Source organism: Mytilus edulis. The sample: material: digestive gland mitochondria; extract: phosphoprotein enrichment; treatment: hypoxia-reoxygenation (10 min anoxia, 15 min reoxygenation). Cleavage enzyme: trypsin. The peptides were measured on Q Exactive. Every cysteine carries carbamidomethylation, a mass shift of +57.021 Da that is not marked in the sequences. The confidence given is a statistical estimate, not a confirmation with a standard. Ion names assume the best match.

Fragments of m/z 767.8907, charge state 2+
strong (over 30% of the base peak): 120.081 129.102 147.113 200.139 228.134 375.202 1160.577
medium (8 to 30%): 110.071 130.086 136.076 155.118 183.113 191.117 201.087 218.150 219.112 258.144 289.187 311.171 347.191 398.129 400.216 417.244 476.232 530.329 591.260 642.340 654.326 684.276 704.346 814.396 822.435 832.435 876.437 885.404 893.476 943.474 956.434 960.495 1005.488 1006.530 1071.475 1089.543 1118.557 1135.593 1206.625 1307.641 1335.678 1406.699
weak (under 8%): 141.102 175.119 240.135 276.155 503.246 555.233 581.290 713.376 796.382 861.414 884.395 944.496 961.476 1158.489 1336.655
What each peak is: [(147.11, "y1"), (276.16, "y2"), (347.19, "y3"), (476.23, "y4"), (591.26, "y5"), (704.35, "y6"), (832.44, "y7"), (960.50, "y8"), (1089.54, "y9"), (1160.58, "y10"), (1307.64, "y11"), (654.33, "y11^2+"), (228.13, "b2"), (375.20, "b3"), (129.10, "y1-H2O"), (130.09, "y1-NH3"), (258.14, "y2-H2O"), (943.47, "y8-NH3"), (814.40, "b7-NH3"), (200.14, "a2"), (191.12, "internal-FA-CO"), (201.09, "internal-AE"), (219.11, "internal-FA"), (120.08, "immonium F")]
Candidate sequences:
1) NLFAEQKIDEAEK	very high, 99%
Modifications: none; Chemical formula: C67H107N17O24; Calculated monoisotopic mass: 1533.7675 Da; Intensity explained: 59%; Backbone bonds with an ion: 11 of 12; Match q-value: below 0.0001; Organism: Mytilus edulis; Measured neutral mass: 1533.767 Da